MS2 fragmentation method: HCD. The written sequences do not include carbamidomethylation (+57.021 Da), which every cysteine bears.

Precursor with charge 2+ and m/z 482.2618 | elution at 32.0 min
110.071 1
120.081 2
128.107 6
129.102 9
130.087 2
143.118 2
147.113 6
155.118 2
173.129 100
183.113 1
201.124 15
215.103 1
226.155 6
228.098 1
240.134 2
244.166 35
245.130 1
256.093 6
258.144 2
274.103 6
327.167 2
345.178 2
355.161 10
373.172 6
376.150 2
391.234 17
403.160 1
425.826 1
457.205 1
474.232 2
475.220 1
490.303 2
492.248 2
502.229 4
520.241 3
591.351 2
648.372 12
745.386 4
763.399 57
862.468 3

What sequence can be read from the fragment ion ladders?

Precursor (2+) at m/z 482.2618: neutral mass 962.509 Da.

We read the y series from the C-terminus, starting from water plus a proton (19.018):
y1 147.113: +128.095 = K
y2 244.166: +97.053 = P
y3 391.234: +147.068 = F
y4 490.303: +99.069 = V
y5 591.351: +101.048 = T
y6 648.372: +57.021 = G
y7 763.399: +115.027 = D
y8 862.468: +99.069 = V
Last y ion to MH+: 101.05 = T

b ladder, read from the N-terminal end, beginning with a proton (1.007):
b2 201.124: +200.117 = tentatively L/I + S, or T + V, order unknown
b4 373.172: +172.048 = tentatively D + G, order unknown

The assignment is TVDGTVFPK, and calculation gives its mass as 962.507 Da.

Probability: 0.99
Peak assignments:
147.113,y1
244.166,y2
391.234,y3
490.303,y4
591.351,y5
648.372,y6
763.399,y7
862.468,y8
201.124,b2
373.172,b4
129.102,y1-H2O
130.087,y1-NH3
226.155,y2-H2O
745.386,y7-H2O
183.113,b2-H2O
355.161,b4-H2O
173.129,a2
345.178,a4
215.103,int VD
240.134,int GTV-H2O
245.130,int FP
256.093,int DGT-H2O
258.144,int GTV
274.103,int DGT
120.081,Imm-F